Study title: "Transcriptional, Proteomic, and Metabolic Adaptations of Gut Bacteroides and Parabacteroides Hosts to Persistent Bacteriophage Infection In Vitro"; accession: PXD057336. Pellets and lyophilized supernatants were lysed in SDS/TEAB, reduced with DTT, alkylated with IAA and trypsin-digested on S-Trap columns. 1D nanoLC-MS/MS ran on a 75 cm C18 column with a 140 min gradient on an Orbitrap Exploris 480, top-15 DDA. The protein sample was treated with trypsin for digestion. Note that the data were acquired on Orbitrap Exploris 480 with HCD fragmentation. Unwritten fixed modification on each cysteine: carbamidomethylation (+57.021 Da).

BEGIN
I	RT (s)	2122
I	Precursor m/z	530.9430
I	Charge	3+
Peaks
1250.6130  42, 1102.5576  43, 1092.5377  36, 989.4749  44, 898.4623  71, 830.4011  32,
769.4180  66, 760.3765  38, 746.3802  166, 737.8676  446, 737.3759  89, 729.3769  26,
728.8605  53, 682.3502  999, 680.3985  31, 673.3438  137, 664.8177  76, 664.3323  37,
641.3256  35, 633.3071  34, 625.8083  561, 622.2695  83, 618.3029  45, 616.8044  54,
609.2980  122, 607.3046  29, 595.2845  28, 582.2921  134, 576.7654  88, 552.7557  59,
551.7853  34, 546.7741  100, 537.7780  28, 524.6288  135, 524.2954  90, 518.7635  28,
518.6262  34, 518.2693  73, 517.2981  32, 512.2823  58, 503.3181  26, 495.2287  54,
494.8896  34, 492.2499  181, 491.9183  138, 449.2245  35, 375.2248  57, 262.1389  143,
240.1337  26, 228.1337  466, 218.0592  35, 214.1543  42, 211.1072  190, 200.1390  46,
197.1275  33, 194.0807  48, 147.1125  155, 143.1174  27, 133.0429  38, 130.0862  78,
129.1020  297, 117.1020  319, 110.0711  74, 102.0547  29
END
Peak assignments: 147.1125 = y1+; 262.1389 = y2+; 375.2248 = y3+; 512.2823 = y4+; 641.3256 = y5+; 769.4180 = y6+; 898.4623 = y7+; 1092.5377 = y9+; 546.7741 = y9++; 582.2921 = y10++; 1250.6130 = y11+; 625.8083 = y11++; 682.3502 = y12++; 746.3802 = y13++; 228.1337 = b2+; 129.1020 = y1-H2O+; 130.0862 = y1-NH3+; 616.8044 = y11-H2O++; 673.3438 = y12-H2O++; 737.3759 = y13-H2O++; 737.8676 = y13-NH3++; 211.1072 = b2-NH3+; 200.1390 = a2+; 102.0547 = immonium E; 110.0711 = immonium H
Rank 1: VQISAGHEKEHLDK 0.99
Molecular formula: C68H111N21O23
Theoretical neutral mass: 1589.8162 Da
Error: -5.6 ppm
Intensity explained: 66%
Bond coverage: 12 of 13
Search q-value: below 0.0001
From protein: 2-amino-3-ketobutyrate coenzyme A ligase (kbl, A0A6N2VYE3)
Position in protein: 366-379
Precursor neutral mass: 1589.807 Da
Order not fixed by the main ion series: G6-H7